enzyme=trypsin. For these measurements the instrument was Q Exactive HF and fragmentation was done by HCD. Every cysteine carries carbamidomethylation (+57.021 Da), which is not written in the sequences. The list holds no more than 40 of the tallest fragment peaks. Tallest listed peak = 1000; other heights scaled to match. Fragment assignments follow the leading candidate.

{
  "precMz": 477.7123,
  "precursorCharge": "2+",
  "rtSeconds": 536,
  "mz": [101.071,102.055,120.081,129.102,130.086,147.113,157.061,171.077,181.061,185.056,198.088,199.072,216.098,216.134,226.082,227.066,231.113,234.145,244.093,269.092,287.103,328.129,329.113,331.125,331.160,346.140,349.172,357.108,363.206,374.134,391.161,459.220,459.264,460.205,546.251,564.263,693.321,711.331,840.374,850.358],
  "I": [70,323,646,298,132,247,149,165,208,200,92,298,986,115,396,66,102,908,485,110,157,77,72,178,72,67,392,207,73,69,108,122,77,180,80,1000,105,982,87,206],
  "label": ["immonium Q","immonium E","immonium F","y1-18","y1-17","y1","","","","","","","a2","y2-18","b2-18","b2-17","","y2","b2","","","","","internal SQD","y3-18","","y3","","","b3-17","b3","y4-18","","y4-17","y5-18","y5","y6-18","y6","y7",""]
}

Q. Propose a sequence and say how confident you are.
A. NEFSQDSK (prob. 0.99)